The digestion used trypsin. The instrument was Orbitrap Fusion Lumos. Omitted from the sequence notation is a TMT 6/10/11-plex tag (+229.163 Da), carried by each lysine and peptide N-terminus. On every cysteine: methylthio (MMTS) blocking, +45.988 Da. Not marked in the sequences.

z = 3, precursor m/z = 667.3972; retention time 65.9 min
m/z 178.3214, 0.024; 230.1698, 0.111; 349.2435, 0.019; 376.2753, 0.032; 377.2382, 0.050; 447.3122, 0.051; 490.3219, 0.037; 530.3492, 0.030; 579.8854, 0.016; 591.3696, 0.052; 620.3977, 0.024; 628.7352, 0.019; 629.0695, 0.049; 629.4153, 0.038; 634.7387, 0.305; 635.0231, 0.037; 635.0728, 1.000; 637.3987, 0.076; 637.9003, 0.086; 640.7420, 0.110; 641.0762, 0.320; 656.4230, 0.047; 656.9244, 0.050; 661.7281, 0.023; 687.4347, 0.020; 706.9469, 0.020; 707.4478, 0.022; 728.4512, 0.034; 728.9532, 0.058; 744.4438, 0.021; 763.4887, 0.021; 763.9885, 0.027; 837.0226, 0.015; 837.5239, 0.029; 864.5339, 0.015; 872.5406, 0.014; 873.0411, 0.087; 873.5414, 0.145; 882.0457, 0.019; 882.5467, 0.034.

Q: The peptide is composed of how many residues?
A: Its length is 11 residues.

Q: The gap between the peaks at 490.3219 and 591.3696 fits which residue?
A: Observed difference: 101.0477. Matching residue: threonine (T). Residue mass: 101.0477.

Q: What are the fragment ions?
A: {"376.28": "y1 +K", "447.31": "y2 +A", "377.24": "b1 +F", "490.32": "b2 +L", "591.37": "b3 +T", "579.89": "b6²⁺ +PLK", "637.40": "b7²⁺ +D", "530.35": "y3-H3PO4", "629.42": "y4-H3PO4", "744.44": "y5-H3PO4", "656.42": "y8-H3PO4²⁺", "706.95": "y9-H3PO4²⁺", "763.49": "y10-H3PO4²⁺", "728.45": "b9-H3PO4²⁺", "349.24": "a1", "634.74": "precursor-H3PO4³⁺", "661.73": "precursor-NH3³⁺", "230.17": "intact tag", "637.90": "b7²⁺ iso1", "656.92": "y8-H3PO4²⁺ iso1", "707.45": "y9-H3PO4²⁺ iso1", "728.95": "b9-H3PO4²⁺ iso1", "763.99": "y10-H3PO4²⁺ iso1"}

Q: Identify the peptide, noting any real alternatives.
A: {"FLTPLKDVT[+79.9663]AK": "99%"}

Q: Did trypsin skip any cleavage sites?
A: Yes; the enzyme missed 1, after K6.

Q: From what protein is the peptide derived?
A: Titin (Ttn, A2ASS6), residues 13720 to 13730.

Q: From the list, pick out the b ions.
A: b1, b2, b3, b6 and b7.